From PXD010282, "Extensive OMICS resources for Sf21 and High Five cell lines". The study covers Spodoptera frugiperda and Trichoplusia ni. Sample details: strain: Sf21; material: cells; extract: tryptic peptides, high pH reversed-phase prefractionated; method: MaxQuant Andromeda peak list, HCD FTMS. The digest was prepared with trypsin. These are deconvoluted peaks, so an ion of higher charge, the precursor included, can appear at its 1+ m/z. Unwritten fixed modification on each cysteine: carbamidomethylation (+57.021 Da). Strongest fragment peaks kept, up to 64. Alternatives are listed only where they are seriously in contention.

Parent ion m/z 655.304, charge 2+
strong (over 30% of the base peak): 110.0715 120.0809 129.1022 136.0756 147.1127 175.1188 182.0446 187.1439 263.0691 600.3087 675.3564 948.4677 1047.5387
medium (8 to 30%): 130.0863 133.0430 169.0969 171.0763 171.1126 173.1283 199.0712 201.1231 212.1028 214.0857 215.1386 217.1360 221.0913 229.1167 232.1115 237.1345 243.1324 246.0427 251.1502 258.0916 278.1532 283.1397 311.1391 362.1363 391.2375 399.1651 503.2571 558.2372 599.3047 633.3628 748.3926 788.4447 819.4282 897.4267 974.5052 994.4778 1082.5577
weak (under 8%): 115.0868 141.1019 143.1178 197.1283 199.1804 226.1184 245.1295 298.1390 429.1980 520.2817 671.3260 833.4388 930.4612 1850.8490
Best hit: DM[Oxidation]VEADLELMK (99%)
Stretches of unproven order: D1-M2
Fragment matches:
129.1022,y1-H2O
130.0863,y1-NH3
147.1127,y1
199.0712,b2-CH4SO
263.0691,b2
278.1532,y2
298.1390,b3-CH4SO
362.1363,b3
391.2375,y3
429.1980,internal EADL
503.2571,y4-NH3
520.2817,y4
633.3628,y5
748.3926,y6
819.4282,y7
930.4612,y8-H2O
948.4677,y8
1047.5387,y9